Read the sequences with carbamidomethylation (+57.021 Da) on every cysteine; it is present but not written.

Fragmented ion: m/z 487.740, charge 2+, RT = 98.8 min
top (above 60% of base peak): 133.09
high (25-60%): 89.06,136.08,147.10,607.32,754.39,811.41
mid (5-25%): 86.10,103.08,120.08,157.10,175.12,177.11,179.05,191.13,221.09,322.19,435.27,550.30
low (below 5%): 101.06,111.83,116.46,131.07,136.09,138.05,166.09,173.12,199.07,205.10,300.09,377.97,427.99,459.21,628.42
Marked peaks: y1 (175.12), y2 (322.19), y3 (435.27), y4 (550.30), y5 (607.32), y6 (754.39), y7 (811.41), b2 (221.09), int GF (205.10), imm L/I (86.10), imm F (120.08), imm Y (136.08)
Candidate sequences:
1. YGFGDIFR	99%
Modifications: none | Elemental formula: C47H63N11O12 | Backbone bonds with an ion: 7 of 7 | Organism: Homo sapiens | Neutral mass: 973.465 Da

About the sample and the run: This sample is of Homo sapiens origin. Recorded for this sample: strain: HEK293T; material: cells; genotype: overexpression of FLAG-tagged LARS; extract: anti-FLAG affinity purification, in-gel digest of LARS band. Peptides were produced with trypsin as the protease. Acquisition was done on Orbitrap Eclipse.